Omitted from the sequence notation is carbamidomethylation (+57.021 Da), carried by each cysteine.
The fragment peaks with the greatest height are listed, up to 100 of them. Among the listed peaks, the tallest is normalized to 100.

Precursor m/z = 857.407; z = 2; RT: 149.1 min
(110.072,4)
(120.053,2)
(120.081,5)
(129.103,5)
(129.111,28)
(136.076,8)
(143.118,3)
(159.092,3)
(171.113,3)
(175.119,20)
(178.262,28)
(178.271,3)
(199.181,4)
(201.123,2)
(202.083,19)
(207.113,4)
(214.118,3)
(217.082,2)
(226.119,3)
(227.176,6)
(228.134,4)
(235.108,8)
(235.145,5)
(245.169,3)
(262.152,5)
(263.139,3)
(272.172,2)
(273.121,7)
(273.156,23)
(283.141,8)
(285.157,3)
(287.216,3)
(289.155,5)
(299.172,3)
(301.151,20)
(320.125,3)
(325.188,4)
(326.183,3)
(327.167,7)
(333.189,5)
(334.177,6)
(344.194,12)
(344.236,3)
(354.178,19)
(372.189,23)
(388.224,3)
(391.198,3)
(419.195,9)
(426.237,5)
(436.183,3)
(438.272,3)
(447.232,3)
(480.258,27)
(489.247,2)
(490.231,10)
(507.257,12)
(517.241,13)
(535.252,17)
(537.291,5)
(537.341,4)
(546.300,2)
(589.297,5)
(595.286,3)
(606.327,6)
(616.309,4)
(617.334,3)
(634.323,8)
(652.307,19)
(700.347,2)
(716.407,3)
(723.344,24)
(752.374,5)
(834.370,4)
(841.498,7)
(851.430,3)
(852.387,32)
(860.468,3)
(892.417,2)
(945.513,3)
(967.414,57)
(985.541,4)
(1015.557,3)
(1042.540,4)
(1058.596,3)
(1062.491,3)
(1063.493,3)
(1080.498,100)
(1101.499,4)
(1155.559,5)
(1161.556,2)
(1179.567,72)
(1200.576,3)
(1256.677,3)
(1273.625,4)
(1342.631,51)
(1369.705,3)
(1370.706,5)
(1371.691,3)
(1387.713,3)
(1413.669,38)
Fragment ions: 120.08 is imm(F), 136.08 is imm(Y), 143.12 is int. VA-CO, 171.11 is int. VA, 175.12 is y1, 202.08 is b3, 207.11 is int. AY-CO, 214.12 is int. GGV, 228.13 is int. GVA, 235.11 is int. AY, 235.15 is int. YV-CO, 262.15 is y2, 263.14 is int. YV, 273.16 is a4, 283.14 is b4-H2O, 285.16 is int. GGVA, 301.15 is b4, 320.13 is int. GDF, 333.19 is y3, 334.18 is int. VAY, 344.19 is a5, 354.18 is b5-H2O, 372.19 is b5, 391.20 is int. GVAY, 480.26 is y4, 507.26 is a6, 517.24 is b6-H2O, 535.25 is b6, 595.29 is y5, 606.33 is a7, 616.31 is b7-H2O, 634.32 is b7, 652.31 is y6, 723.34 is y7, 834.37 is y8-H2O, 852.39 is y8, 967.41 is y9, 1080.50 is y10, 1161.56 is y11-H2O, 1179.57 is y11, 1342.63 is y12, 1413.67 is y13
Best hit: SGGVAYVLDEAGDFASR (firm)
Formula: C74H112N20O27 | Monoisotopic mass: 1712.8006 Da | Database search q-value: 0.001 | Protein match: Glutamate synthase [NADPH] large chain (gltB, Q2K4B4) | Termini: one end was not made by the enzyme

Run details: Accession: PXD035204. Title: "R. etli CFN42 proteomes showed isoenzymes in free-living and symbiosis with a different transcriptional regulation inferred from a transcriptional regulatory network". The sample derives from Rhizobium etli CFN 42. Sample details: strain: CFN42; material: free-living cells; setting: free-living culture; time: 6 h growth; medium: minimal medium with ammonium chloride and succinate. Proteins were proteolysed with trypsin. Run on LTQ, fragmented with HCD.